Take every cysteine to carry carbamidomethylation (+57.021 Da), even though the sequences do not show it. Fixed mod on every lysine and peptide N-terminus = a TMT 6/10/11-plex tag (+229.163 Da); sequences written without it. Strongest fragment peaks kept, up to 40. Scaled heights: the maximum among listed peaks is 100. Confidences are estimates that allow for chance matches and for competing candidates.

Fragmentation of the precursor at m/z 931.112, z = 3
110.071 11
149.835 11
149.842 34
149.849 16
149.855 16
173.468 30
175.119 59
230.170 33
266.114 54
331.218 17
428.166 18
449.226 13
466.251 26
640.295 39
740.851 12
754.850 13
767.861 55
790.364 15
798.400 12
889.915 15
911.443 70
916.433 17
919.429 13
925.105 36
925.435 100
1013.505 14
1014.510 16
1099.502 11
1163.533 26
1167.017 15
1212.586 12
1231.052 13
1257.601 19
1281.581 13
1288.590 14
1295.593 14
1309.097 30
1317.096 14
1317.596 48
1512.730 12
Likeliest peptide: TQNQNQAQDQTAAQSQGFQPGHR and a sodium ion in place of a proton (+21.982 Da), position not fixed by the fragments (40%); else none of these (60%)
Measured neutral mass: 2790.314 Da
Marked peaks: 110.071 is Imm-H, 175.119 is y1, 230.170 is whole tag, 331.218 is b1, 449.226 is y4-NH3, 466.251 is y4, 798.400 is y7, 925.105 is prec-H2O^3+, 925.435 is prec-NH3^3+, 1014.510 is b7, 1167.017 is y21^2+, 1212.586 is y11, 1231.052 is y22^2+, 1309.097 is b22^2+, 1512.730 is y14

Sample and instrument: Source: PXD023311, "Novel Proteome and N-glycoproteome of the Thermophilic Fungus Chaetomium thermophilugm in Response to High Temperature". Species sampled: Thermochaetoides thermophila. Sample details: strain: CGMCC 3.17990; material: mycelium; medium: CCM medium; time: 3 days growth; temperature: 30, 50 and 55 °C mixed in one TMT set; fraction: 4. Digestion enzyme: trypsin. Spectra were recorded on Q Exactive Plus using HCD fragmentation.